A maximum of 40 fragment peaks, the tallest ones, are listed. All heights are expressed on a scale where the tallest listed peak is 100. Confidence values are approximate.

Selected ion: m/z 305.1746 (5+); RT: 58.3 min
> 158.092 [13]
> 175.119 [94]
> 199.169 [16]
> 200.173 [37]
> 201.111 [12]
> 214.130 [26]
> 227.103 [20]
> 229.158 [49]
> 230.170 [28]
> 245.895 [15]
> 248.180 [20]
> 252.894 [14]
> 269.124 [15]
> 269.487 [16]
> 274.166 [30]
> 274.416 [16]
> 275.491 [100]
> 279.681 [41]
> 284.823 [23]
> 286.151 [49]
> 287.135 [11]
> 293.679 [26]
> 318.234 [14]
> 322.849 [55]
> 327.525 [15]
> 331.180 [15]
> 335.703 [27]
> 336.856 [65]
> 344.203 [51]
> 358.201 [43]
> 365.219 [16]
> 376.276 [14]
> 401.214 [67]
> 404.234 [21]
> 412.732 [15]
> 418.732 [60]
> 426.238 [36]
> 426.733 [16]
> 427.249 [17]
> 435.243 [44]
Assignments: 158.092 (y1-NH3), 175.119 (y1), 201.111 (y3²⁺), 227.103 (internal PE), 229.158 (b2²⁺), 230.170 (cleaved tag), 284.823 (b5³⁺), 286.151 (y2-H2O), 287.135 (y2-NH3), 293.679 (b3²⁺), 335.703 (y5²⁺), 336.856 (b6³⁺), 358.201 (b4²⁺), 401.214 (y3), 404.234 (y6²⁺), 426.733 (b5²⁺)
Rank 1: (+229.16)-AREEHRIPER, 99%
Mods: a TMT 6/10/11-plex tag on the N-terminus
Molecular formula: C61[13C]4H109N22[15N]O19
Calculated mass: 1520.8375 Da
Precursor mass error: -0.6 ppm
Explained intensity: 45%
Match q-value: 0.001
From protein: Inter-alpha-trypsin inhibitor heavy chain H3 (ITIH3, Q06033)
Precursor neutral mass: 1520.837 Da

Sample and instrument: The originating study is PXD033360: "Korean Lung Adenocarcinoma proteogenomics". Sampled organism(s): Homo sapiens. Recorded for this sample: material: lung tissue; clinical group: never-smoker lung adenocarcinoma without EGFR or ALK alteration; extract: tryptic peptides, high-pH reversed-phase fraction, global proteome; fraction: 11. The enzyme used for digestion was trypsin. Data were collected with HCD fragmentation on Q Exactive.